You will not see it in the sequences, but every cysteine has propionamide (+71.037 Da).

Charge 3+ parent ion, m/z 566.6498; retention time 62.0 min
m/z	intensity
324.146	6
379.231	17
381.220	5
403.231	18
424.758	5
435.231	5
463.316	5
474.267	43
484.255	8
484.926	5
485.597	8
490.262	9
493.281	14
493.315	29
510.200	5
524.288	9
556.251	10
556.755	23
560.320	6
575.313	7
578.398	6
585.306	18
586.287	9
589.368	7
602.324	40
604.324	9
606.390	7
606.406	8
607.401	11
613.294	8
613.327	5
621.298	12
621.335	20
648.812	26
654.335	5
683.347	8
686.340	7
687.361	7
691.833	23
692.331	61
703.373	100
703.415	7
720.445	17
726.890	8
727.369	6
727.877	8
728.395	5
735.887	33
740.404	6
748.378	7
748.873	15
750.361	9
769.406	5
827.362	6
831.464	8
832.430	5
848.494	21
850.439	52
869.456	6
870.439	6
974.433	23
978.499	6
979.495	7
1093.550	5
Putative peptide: KVPPAINQFTQALDR (high)
Mods: none
Molecular formula: C76H124N22O22
Monoisotopic mass: 1696.9261 Da
Share of listed intensity explained: 56%
Bonds covered: 10 of 14
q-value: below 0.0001
Taxon: Homo sapiens
Cleavage: one end was not made by the enzyme
What each peak is: 703.373 [y6]; 850.439 [y7]; 474.267 [y4]; 602.324 [y5]; 735.887 [y13(2+)]; 493.315 [b5]; 848.494 [b8]; 621.335 [internal-PPAINQ]; 403.231 [y3]; 585.306 [y5-17]; 379.231 [internal-PPAI]; 720.445 [b7]; 604.324 [b11-17(2+)]; 726.890 [y13-18(2+)]; 831.464 [b8-17]; 727.877 [y13-17(2+)+i]; 687.361 [y12(2+)]; 979.495 [y8+i]; 686.340 [y6-17]; 606.390 [b6]; 703.415 [b7-17]; 589.368 [b6-17]; 727.369 [y13-17(2+)]; 578.398 [a6]; 978.499 [y8]; 424.758 [b8(2+)]; 832.430 [y7-18]

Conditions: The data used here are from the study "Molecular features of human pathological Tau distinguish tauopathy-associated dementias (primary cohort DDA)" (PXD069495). Sample origin: Homo sapiens. Sample conditions: material: cerebral cortex; clinical group: chronic traumatic encephalopathy; extract: sarkosyl-insoluble fraction. Protease for the digest: trypsin. Analysis was carried out on timsTOF Pro.